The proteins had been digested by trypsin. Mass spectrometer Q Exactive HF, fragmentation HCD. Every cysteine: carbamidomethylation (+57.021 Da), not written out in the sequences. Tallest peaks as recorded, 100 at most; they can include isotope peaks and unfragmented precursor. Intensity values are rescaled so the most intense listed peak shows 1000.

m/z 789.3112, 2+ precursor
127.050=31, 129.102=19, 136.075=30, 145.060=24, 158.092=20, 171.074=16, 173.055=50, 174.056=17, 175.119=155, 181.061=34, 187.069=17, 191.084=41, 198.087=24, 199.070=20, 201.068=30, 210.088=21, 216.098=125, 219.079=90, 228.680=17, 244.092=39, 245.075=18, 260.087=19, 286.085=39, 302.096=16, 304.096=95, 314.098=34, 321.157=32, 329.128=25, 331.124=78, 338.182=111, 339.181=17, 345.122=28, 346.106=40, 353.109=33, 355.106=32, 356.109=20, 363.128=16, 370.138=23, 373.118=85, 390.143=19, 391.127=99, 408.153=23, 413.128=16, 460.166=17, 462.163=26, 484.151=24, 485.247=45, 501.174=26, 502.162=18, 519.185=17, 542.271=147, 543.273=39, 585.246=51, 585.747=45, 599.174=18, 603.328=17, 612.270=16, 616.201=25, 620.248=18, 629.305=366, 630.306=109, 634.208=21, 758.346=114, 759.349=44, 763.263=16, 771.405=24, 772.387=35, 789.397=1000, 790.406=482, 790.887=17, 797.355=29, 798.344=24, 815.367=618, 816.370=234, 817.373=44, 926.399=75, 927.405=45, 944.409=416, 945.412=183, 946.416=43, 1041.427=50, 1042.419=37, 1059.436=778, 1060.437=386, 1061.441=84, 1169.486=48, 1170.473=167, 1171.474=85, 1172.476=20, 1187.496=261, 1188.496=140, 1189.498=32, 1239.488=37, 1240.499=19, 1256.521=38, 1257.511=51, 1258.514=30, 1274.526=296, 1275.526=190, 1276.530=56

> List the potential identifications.
- GDMSQDEGESGFYR - 99%

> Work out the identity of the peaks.
136.08 is Y immonium, 145.06 is a2+, 158.09 is y1-NH3+, 173.06 is b2+, 175.12 is y1+, 191.08 is MS-CO internal, 198.09 is SQ-H2O internal, 201.07 is MS-H2O internal, 216.10 is SQ internal, 219.08 is MS internal, 244.09 is QD internal, 245.08 is DE internal, 286.09 is b3-H2O+, 302.10 is DEG internal, 304.10 is b3+, 321.16 is y2-NH3+, 331.12 is SQD internal, 338.18 is y2+, 373.12 is b4-H2O+, 391.13 is b4+, 460.17 is SQDE internal, 462.16 is DMSQ internal, 485.25 is y3+, 501.17 is b5-H2O+, 502.16 is b5-NH3+, 519.19 is b5+, 542.27 is y4+, 543.27 is y4+ iso1, 585.25 is y10-H2O++, 585.75 is y10-H2O++ iso1, 616.20 is b6-H2O+, 629.31 is y5+, 630.31 is y5+ iso1, 634.21 is b6+, 758.35 is y6+, 759.35 is y6+ iso1, 763.26 is b7+, 797.36 is y7-H2O+, 798.34 is y7-NH3+, 815.37 is y7+, 816.37 is y7+ iso1, 817.37 is y7+ iso2, 926.40 is y8-H2O+, 927.41 is y8-H2O+ iso1, 944.41 is y8+, 945.41 is y8+ iso1, 946.42 is y8+ iso2, 1041.43 is y9-H2O+, 1059.44 is y9+, 1060.44 is y9+ iso1, 1061.44 is y9+ iso2, 1169.49 is y10-H2O+, 1170.47 is y10-NH3+, 1171.47 is y10-NH3+ iso1, 1172.48 is y10-NH3+ iso2, 1187.50 is y10+, 1188.50 is y10+ iso1, 1189.50 is y10+ iso2, 1256.52 is y11-H2O+, 1257.51 is y11-NH3+, 1258.51 is y11-NH3+ iso1, 1274.53 is y11+, 1275.53 is y11+ iso1, 1276.53 is y11+ iso2

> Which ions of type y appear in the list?
y1, y2, y3, y4, y5, y6, y7, y8, y9, y10 and y11.

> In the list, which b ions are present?
b2, b3, b4, b5, b6 and b7.

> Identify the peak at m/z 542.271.
What appears at m/z 542.271 is y4+, namely the last 4 residues (GFYR), charge 1+.

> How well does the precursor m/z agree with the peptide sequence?
m/z (calc) = 789.3123; error = -1.4 ppm.